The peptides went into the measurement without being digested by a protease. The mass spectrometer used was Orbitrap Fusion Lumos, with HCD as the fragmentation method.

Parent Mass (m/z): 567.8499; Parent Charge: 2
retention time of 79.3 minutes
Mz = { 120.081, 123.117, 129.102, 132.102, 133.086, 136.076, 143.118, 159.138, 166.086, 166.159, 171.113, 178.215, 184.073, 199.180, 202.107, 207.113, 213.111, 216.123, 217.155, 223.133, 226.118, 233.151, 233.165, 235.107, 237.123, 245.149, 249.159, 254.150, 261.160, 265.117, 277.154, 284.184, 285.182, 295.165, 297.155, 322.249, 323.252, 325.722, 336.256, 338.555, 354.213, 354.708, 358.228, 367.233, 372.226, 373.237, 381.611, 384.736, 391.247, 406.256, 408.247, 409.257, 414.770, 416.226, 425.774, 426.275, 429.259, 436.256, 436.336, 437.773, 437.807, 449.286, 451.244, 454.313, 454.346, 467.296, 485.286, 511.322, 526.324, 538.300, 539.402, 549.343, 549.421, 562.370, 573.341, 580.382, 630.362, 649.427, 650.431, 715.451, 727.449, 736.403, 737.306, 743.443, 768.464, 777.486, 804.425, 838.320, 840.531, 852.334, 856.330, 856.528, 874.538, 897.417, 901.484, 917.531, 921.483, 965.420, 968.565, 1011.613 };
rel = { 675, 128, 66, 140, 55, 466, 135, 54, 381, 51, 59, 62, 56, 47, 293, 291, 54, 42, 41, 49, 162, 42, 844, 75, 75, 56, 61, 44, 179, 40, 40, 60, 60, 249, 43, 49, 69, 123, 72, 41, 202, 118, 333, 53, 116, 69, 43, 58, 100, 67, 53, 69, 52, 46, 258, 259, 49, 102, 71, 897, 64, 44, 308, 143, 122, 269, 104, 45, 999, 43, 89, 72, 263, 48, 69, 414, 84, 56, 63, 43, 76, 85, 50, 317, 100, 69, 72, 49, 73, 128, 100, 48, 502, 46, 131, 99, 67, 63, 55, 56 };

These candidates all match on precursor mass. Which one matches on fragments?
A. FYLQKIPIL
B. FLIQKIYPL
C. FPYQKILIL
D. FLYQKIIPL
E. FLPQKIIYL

The peptide is FLPQKIIYL (E). b and y ions matched to peaks: 1 for A, 4 for B, 1 for C, 4 for D and 10 for E.

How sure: secure
Fragment annotation: 437.773 y_7++ | 233.165 a_2+ | 120.081 imm F | 874.538 y_7+ | 136.076 imm Y | 580.382 int(PQKII) | 743.443 int(PQKIIY) | 467.296 int(LPQK) | 295.165 y_2+ | 354.213 int(PQK) | 261.160 b_2+ | 132.102 y_1+ | 727.449 b_6+ | 840.531 b_7+ | 777.486 y_6+ | 649.427 y_5+ | 408.247 y_3+ | 429.259 y_7-NH3++ | 277.154 y_2-H2O+